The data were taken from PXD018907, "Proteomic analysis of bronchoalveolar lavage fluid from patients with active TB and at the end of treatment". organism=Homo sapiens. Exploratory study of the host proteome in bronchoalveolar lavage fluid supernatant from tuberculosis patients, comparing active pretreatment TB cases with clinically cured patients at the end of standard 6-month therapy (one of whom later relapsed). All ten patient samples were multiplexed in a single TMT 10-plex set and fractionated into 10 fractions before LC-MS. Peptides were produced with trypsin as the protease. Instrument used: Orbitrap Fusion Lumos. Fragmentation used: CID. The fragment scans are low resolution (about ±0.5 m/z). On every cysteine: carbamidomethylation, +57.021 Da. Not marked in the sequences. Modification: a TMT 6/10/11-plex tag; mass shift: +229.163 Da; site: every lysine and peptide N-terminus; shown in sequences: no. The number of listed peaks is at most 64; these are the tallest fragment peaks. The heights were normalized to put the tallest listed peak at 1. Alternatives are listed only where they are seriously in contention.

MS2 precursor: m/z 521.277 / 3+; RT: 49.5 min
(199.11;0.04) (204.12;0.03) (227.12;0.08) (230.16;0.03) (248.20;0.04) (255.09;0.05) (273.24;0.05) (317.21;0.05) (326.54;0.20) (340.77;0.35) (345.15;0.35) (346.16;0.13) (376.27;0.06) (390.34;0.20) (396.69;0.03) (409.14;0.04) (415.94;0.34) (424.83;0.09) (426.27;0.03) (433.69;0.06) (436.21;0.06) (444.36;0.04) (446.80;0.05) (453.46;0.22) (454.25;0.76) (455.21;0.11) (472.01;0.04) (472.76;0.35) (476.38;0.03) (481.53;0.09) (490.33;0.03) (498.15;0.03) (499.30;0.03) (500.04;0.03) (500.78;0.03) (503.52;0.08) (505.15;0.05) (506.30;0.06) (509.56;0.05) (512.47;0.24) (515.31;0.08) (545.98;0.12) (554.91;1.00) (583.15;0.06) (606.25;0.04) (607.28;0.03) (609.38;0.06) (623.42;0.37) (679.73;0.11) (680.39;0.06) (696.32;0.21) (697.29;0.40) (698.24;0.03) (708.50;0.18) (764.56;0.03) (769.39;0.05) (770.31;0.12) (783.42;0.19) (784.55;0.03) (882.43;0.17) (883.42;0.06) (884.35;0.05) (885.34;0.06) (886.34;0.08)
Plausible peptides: {"SHPEVSIEHLGQ": "high, 99%"}
Formula: C65[13C]4H109N18[15N]O22 | Monoisotopic mass: 1560.8099 Da | Cleavages seen: 7 of 11 | Protein match: Mucin-5AC (MUC5AC, P98088) | Neutral mass: 1560.809 Da | Termini: one end was not made by the enzyme
Ion assignments:
(199.11;0.04) [none] (204.12;0.03) [y2] (227.12;0.08) [none] (230.16;0.03) [none] (248.20;0.04) [none] (255.09;0.05) [none] (273.24;0.05) [none] (317.21;0.05) [none] (326.54;0.20) [none] (340.77;0.35) [b4²⁺] (345.15;0.35) [none] (346.16;0.13) [none] (376.27;0.06) [none] (390.34;0.20) [b5²⁺] (396.69;0.03) [none] (409.14;0.04) [none] (415.94;0.34) [y11³⁺ or b9³⁺] (424.83;0.09) [b6-H2O²⁺] (426.27;0.03) [a2] (433.69;0.06) [none] (436.21;0.06) [none] (444.36;0.04) [none] (446.80;0.05) [none] (453.46;0.22) [none] (454.25;0.76) [y4 or b2] (455.21;0.11) [none] (472.01;0.04) [none] (472.76;0.35) [b11³⁺] (476.38;0.03) [none] (481.53;0.09) [b7-H2O²⁺] (490.33;0.03) [b7²⁺] (498.15;0.03) [none] (499.30;0.03) [none] (500.04;0.03) [none] (500.78;0.03) [none] (503.52;0.08) [none] (505.15;0.05) [none] (506.30;0.06) [y9²⁺] (509.56;0.05) [none] (512.47;0.24) [none] (515.31;0.08) [none] (545.98;0.12) [b8-H2O²⁺ or y10-H2O²⁺] (554.91;1.00) [y10²⁺ or b8²⁺] (583.15;0.06) [none] (606.25;0.04) [none] (607.28;0.03) [none] (609.38;0.06) [none] (623.42;0.37) [y11²⁺ or b9²⁺] (679.73;0.11) [b10²⁺] (680.39;0.06) [b4] (696.32;0.21) [y6] (697.29;0.40) [none] (698.24;0.03) [none] (708.50;0.18) [b11²⁺] (764.56;0.03) [none] (769.39;0.05) [none] (770.31;0.12) [none] (783.42;0.19) [y7] (784.55;0.03) [y7 iso1] (882.43;0.17) [y8] (883.42;0.06) [y8 iso1] (884.35;0.05) [none] (885.34;0.06) [none] (886.34;0.08) [none]